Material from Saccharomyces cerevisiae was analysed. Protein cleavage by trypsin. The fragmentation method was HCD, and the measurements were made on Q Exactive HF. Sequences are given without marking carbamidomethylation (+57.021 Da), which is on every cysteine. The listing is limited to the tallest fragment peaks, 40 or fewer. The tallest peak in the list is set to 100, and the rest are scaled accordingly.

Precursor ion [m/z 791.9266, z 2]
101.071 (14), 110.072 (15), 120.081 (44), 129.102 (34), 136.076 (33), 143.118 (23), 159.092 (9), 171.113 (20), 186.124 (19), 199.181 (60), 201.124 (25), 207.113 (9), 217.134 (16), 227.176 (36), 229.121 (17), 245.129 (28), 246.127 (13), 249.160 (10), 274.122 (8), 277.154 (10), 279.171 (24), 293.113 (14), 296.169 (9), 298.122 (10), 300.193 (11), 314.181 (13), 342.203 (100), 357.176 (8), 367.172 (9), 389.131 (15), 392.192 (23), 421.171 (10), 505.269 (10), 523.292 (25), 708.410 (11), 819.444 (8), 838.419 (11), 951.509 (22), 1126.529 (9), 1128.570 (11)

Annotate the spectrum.
279.171 [y2 +FL]; 523.292 [y4 +PF]; 708.410 [y6 +GK]; 1128.570 [y9 +YEQ]; 227.176 [b2 +IL]; 342.203 [b3 +D]; 819.444 [y7-NH3]; 199.181 [a2]; 186.124 [int. GK]; 201.124 [int. LD-CO]; 217.134 [int. PF-CO]; 229.121 [int. LD]; 245.129 [int. PF]; 249.160 [int. LY-CO]; 277.154 [int. LY]; 293.113 [int. YE]; 314.181 [int. QGK]; 421.171 [int. YEQ]; 505.269 [int. LDLY]; 101.071 [Q immonium]; 120.081 [F immonium]; 136.076 [Y immonium]

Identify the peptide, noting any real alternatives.
ILDLYEQGKPFFL
P(correct): 0.99